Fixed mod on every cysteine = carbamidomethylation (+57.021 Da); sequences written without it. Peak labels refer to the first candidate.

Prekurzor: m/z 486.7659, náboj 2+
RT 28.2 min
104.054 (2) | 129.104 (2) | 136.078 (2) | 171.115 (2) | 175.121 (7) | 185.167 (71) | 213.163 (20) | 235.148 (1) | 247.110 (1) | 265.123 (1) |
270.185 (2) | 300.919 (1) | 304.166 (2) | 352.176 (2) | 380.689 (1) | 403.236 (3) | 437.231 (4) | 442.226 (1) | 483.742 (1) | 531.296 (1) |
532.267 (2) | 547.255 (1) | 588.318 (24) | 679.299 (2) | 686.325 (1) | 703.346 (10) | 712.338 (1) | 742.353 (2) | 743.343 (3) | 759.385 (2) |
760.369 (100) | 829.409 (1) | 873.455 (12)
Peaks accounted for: {"y1 +R": 175.121, "y2 +E": 304.166, "y3 +V": 403.236, "y4 +Q": 531.296, "y5 +G": 588.318, "y6 +N[Deamidated]": 703.346, "y6^2+": 352.176, "y7 +G": 760.369, "y7^2+": 380.689, "y8 +L": 873.455, "y8^2+": 437.231, "b2 +VL": 213.163, "b3 +G": 270.185, "y6-17": 686.325, "y7-18": 742.353, "y7-17": 743.343, "a2": 185.167, "internal LG": 171.115}
Proposed peptide: VLGN[Deamidated]GQVER - 0.99
Molecular formula: C40H69N13O15; Precursor mass error: +14.0 ppm; Bond coverage: 8 of 8; Source protein: Large ribosomal subunit protein uL15 (rplO, A0A2R7ZUT6); Taxon: Carnobacterium divergens

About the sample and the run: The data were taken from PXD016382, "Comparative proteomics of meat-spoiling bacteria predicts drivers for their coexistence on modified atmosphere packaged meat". Sample details: material: bacterial cells; medium: meat simulation medium; time: exponential growth phase. enzyme=trypsin. The peptide ions were fragmented by HCD; the mass spectrometer was Q Exactive HF-X.